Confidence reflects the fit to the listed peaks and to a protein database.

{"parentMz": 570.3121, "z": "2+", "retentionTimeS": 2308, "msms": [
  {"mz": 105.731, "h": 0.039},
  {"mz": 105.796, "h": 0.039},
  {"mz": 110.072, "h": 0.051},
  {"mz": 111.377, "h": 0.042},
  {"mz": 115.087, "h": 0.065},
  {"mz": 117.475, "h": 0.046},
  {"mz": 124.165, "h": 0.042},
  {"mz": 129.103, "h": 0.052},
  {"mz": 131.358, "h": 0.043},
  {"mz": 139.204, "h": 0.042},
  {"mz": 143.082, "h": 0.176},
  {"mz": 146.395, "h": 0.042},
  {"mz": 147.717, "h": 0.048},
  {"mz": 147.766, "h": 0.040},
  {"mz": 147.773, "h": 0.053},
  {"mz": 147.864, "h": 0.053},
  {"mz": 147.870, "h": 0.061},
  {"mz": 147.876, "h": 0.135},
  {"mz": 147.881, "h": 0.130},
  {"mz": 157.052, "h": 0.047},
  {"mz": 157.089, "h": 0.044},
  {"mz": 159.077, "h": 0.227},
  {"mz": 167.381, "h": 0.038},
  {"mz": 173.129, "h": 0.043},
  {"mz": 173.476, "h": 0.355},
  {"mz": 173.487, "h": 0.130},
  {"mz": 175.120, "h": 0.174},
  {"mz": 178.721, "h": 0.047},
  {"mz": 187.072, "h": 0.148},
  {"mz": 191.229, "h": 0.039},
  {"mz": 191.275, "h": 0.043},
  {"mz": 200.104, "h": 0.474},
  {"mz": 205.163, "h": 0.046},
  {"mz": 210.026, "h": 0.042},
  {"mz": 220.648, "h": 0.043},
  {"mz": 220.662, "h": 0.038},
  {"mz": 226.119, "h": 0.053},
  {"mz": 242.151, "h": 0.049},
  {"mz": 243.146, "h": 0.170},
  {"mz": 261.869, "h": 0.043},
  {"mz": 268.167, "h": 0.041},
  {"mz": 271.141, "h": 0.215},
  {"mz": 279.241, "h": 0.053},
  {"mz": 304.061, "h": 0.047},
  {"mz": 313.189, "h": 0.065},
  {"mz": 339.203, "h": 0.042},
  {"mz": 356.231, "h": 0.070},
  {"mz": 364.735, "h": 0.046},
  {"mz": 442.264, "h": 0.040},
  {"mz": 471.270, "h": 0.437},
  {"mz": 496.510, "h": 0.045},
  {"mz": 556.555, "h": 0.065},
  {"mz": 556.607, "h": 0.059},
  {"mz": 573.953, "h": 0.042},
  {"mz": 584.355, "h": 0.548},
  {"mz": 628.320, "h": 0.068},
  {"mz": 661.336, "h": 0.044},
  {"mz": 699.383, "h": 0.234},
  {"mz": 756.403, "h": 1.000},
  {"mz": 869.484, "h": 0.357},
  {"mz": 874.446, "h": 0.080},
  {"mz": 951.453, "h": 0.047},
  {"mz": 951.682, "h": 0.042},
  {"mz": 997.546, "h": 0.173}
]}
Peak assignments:
- 175.120: y1+
- 471.270: y4+
- 584.355: y5+
- 699.383: y6+
- 756.403: y7+
- 869.484: y8+
- 997.546: y10+
- 143.082: b2+
- 200.104: b3+
- 271.141: b4+
- 115.087: a2+
- 243.146: a4+
- 226.119: int(PQ)
- 242.151: int(GAL)
- 313.189: int(AGAL)
- 339.203: int(LPQ)
Likeliest peptide: AAGALGDLPQAR [high, 99%]
Formula: C48H82N16O16
Calculated mass: 1138.6095 Da
Precursor mass error: +0.2 ppm
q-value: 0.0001
Residues whose order the peaks leave open: P9-A11

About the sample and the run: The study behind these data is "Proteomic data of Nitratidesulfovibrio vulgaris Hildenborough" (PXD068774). Species: Nitratidesulfovibrio vulgaris str. Hildenborough. The sample: strain: Hildenborough DSM 644; material: whole cell pellet; treatment: no sulfamethoxazole; dose: 0 µM; medium: hydrogen, acetate, sulfate; time: day 31, late stationary phase; extract: tryptic digest of crude extract. The digesting enzyme was trypsin. The spectra come from Orbitrap Fusion, and fragmentation was by HCD.